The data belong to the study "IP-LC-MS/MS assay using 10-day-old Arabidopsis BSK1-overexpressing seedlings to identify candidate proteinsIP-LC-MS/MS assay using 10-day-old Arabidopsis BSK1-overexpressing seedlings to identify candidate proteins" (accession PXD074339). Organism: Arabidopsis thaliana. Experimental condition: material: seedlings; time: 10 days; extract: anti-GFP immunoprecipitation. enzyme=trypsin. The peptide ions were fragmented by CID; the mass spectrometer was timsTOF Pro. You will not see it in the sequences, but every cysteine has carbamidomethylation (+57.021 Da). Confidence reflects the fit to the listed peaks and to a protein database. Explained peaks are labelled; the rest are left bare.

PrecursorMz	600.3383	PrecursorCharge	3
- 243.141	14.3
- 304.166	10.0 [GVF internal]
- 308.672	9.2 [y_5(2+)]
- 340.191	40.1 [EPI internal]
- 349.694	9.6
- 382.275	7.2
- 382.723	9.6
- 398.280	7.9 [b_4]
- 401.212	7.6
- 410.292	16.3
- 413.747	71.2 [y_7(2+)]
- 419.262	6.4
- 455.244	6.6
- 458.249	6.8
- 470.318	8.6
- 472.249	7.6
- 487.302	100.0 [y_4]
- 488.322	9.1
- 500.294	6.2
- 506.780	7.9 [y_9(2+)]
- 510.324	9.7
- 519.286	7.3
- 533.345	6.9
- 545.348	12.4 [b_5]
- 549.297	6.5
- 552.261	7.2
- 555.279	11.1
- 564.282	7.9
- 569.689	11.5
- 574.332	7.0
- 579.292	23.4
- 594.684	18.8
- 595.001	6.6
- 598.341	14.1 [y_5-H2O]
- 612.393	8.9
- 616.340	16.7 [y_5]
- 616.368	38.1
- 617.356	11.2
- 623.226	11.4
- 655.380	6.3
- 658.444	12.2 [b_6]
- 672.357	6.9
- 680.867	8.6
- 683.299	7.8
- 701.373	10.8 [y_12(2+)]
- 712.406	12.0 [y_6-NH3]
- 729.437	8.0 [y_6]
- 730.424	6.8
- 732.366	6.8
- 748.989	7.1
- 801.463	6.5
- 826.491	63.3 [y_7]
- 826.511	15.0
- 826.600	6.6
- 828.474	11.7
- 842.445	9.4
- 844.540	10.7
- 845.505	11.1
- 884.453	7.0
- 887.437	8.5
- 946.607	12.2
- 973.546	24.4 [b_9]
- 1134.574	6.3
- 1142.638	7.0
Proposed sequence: KIGVFIEGEPIEPSRK
Confidence: fairly high, 90%
Not ruled out: none found
Modifications: none
Calculated monoisotopic mass: 1797.9989 Da
Error: -3.2 ppm
Matched intensity: 47%
Bond coverage: 8 of 15
Observed mass: 1797.993 Da